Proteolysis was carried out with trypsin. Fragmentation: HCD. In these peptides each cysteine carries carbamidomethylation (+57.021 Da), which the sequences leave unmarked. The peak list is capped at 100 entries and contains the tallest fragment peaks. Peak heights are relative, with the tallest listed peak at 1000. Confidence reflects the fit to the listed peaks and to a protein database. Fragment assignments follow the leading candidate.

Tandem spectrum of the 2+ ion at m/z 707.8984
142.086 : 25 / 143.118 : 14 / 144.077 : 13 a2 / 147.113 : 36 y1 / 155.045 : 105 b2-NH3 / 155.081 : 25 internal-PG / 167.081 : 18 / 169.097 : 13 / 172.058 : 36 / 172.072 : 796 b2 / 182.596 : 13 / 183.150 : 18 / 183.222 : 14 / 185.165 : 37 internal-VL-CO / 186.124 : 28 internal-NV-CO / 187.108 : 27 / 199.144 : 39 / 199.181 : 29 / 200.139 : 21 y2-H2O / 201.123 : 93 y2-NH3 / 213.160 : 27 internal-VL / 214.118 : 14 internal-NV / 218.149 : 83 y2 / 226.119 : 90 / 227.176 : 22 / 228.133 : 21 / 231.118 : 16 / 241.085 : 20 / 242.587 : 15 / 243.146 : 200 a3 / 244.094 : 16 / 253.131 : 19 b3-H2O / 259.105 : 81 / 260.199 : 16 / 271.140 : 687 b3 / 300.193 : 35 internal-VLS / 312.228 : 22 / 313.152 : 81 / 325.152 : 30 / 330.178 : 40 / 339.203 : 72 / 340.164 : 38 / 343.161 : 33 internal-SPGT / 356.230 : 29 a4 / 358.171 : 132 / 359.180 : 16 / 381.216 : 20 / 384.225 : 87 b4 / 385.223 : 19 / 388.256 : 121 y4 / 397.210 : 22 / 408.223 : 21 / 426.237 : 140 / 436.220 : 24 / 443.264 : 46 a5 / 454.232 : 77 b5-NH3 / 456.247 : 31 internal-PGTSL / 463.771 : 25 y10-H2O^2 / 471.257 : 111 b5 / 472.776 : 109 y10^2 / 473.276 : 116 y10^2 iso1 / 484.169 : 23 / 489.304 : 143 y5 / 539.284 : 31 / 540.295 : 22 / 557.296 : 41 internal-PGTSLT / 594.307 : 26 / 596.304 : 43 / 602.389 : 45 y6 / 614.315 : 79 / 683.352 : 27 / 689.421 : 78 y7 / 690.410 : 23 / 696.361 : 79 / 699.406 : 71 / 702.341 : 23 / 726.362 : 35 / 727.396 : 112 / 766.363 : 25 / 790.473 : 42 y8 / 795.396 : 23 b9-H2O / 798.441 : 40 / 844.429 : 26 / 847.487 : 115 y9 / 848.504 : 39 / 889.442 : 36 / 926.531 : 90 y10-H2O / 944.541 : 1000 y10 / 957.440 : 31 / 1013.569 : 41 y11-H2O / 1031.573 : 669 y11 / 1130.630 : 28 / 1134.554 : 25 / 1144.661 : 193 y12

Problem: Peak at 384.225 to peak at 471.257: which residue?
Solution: The observed gap, 87.032, agrees with the residue mass of serine (S), 87.032.

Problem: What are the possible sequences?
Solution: GNVLSPGTSLTGIAK (0.99)

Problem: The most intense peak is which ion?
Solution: m/z 944.541 represents y10, namely the last 10 residues (PGTSLTGIAK), charge 1+.